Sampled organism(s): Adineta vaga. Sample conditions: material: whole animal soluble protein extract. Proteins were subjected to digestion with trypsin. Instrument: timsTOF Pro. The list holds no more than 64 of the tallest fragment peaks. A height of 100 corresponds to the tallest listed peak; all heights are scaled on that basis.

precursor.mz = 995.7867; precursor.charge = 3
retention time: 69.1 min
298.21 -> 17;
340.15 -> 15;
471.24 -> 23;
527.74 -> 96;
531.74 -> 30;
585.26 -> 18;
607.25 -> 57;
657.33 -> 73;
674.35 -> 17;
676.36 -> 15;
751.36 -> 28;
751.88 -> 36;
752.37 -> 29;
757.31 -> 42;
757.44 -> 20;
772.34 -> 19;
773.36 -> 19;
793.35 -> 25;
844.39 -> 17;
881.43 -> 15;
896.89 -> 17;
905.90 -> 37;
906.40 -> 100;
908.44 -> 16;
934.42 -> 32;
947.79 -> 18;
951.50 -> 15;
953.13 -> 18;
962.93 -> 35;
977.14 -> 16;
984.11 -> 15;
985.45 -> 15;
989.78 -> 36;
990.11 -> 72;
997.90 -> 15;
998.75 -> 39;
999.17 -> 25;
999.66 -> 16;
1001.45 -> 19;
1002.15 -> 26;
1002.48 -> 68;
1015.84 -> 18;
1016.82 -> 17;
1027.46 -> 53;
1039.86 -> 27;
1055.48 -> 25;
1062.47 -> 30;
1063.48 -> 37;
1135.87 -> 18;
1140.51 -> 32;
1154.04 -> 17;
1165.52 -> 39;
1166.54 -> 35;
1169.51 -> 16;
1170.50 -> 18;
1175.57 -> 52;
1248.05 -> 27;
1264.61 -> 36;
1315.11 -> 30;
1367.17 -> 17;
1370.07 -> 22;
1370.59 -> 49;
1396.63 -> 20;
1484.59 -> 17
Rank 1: HGYLWNYGALPQTWEDPNHVDEDTK, 0.90
Modified residues: none
Mass error: +0.6 ppm
Share of listed intensity explained: 36%
Cleavages seen: 10 of 24
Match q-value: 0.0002
Observed mass: 2984.338 Da
Termini: one end was not made by the enzyme
Explained peaks: 607.25 = y5+, 527.74 = y9++, 1169.51 = y10+, 585.26 = y10++, 793.35 = y13++, 905.90 = y15++, 471.24 = b4+, 934.42 = b7+, 1062.47 = b9+, 531.74 = b9++, 1175.57 = b10+, 751.36 = b13++, 1140.51 = b19++, 896.89 = y15-H2O++, 340.15 = b3-H2O+, 1063.48 = b18-NH3++, 989.78 = prec-H2O+++, 990.11 = prec-NH3+++, 757.31 = internal PQTWED